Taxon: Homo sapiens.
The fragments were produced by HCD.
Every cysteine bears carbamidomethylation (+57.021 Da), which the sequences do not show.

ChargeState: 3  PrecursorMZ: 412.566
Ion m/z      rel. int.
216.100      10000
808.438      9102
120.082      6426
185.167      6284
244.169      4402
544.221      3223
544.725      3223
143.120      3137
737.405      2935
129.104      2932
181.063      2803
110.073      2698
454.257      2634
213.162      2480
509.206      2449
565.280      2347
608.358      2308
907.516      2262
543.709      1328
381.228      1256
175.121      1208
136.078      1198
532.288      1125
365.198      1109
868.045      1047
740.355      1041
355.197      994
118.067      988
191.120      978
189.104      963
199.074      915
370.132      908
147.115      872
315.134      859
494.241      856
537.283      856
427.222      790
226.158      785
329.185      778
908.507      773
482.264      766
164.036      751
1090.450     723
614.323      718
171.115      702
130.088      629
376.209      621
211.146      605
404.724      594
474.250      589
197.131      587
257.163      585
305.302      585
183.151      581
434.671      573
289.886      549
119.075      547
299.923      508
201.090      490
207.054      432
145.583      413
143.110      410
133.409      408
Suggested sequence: SQIVAENLHPK
Posterior probability: 0.99
Also possible: n/a
Elemental formula: C54H90N16O17
Theoretical neutral mass: 1234.6670 Da
From protein: Torsin-1B (TOR1B, O14657)
Organism: Homo sapiens
Residues the ladder does not order: S1-Q2, N7-L8
Fragment ions: 110.073 = immonium H; 129.104 = y_1-H2O; 130.088 = y_1-NH3; 147.115 = y_1; 191.120 = y_3++; 199.074 = b_2-NH3; 216.100 = b_2; 226.158 = y_2-H2O; 244.169 = y_2; 315.134 = internal AEN; 329.185 = b_3; 365.198 = internal NLH; 381.228 = y_3; 404.724 = y_7++; 454.257 = y_8++; 482.264 = b_5-NH3; 494.241 = internal ENLH; 608.358 = y_5; 737.405 = y_6; 808.438 = y_7; 907.516 = y_8